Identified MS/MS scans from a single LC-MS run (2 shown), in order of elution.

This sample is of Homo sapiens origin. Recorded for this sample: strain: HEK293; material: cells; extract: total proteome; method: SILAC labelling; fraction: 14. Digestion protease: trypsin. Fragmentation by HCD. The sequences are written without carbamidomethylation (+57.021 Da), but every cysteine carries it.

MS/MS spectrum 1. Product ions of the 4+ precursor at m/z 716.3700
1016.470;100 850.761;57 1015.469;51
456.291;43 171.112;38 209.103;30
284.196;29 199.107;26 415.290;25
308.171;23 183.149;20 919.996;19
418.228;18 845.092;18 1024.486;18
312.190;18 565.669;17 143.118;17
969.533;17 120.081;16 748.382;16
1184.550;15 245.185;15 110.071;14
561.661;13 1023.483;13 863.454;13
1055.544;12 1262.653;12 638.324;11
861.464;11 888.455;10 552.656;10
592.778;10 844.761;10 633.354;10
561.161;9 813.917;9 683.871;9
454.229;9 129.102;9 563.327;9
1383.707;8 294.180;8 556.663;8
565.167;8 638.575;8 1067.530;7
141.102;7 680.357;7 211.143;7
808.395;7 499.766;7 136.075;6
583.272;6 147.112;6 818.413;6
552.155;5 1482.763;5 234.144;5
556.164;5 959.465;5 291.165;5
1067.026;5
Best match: TPLPTLNERDTEQPTLGHLDSKPSSK selected as M+1
Reliability: 0.90
Could also be: none
Peak identities: 147.11 y1 | 234.14 y2 | 418.23 y4 | 633.35 y6 | 748.38 y7 | 861.46 y8 | 499.77 y9(2+) | 1055.54 y10 | 683.87 y13(2+) | 818.41 y22(3+) | 850.76 y23(3+) | 638.32 y23(4+) | 888.46 y24(3+) | 199.11 b2 | 312.19 b3 | 129.10 y1-18 | 294.18 b3-18 | 171.11 a2 | 284.20 a3 | 308.17 int. LGH | 110.07 imm. H | 638.58 y23(4+) 13C

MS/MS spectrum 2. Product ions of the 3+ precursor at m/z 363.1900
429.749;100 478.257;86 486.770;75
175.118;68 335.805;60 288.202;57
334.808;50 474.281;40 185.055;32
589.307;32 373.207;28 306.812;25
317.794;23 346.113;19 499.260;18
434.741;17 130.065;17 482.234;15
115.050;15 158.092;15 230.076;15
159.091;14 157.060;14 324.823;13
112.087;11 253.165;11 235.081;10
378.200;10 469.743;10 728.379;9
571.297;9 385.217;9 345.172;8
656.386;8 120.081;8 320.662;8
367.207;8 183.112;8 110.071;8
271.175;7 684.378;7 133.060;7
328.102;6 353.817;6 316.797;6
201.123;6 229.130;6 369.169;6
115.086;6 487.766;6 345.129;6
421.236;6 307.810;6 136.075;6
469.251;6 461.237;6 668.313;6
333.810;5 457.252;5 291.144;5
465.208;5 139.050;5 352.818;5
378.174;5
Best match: N(+0.98)NLRDWLR
Reliability: 0.95
Could also be: none
Peak identities: 175.12 y1 | 288.20 y2 | 474.28 y3 | 589.31 y4 | 373.21 y5(2+) | 429.75 y6(2+) | 486.77 y7(2+) | 230.08 b2 | 499.26 b4 | 158.09 y1-17 | 271.18 y2-17 | 457.25 y3-17 | 229.13 y3-17(2+) | 571.30 y4-18 | 728.38 y5-17 | 421.24 y6-17(2+) | 478.26 y7-17(2+) | 482.23 b4-17 | 385.22 int. LRD | 112.09 imm. R-17 | 159.09 imm. W